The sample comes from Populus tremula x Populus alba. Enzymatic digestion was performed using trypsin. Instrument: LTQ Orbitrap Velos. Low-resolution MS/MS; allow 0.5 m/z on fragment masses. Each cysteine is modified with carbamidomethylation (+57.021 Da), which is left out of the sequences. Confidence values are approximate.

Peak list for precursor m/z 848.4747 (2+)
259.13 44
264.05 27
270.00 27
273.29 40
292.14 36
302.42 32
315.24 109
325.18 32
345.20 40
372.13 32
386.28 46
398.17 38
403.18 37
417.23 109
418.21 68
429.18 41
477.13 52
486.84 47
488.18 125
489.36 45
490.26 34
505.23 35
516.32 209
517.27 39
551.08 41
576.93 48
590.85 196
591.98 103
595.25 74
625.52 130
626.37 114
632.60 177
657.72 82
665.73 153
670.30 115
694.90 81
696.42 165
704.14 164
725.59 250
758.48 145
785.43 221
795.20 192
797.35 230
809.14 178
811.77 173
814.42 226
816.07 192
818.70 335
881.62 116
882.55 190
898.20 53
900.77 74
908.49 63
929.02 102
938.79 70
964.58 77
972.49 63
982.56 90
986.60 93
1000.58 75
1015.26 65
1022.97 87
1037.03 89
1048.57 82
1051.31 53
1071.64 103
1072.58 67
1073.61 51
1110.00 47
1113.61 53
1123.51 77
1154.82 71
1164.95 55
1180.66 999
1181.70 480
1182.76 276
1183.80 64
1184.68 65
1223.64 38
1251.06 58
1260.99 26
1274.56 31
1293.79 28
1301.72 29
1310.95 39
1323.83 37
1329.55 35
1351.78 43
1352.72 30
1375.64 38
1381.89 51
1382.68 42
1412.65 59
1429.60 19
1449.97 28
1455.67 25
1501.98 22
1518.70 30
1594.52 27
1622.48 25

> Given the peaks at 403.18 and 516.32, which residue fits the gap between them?
The interval measures 113.14 and matches leucine or isoleucine (L/I), residue mass 113.08.

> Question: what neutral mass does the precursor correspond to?
Neutral mass: 1694.935 Da; formula: (m/z − 1.00728) × 2.

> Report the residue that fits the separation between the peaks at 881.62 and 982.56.
The observed gap, 100.94, agrees with the residue mass of threonine (T), 101.05.

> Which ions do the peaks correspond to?
ion	m/z
y3	315.24
y4	386.28
y7	625.52
y11	881.62
y12	982.56
y14	1180.66
y14²⁺	590.85
y15	1293.79
y17	1449.97
y17²⁺	725.59
b4	403.18
b5	516.32
b11	1000.58
b12	1071.64
b16	1381.89
y12-H2O	964.58
b8-H2O	797.35
y8 or b7-H2O	696.42
b5 isotope	517.27
b12 isotope	1072.58
y14 isotope	1181.70

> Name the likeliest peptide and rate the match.
1. VFVGLPTTGGAAPAAAPAK - 99%

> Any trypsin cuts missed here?
The peptide contains none.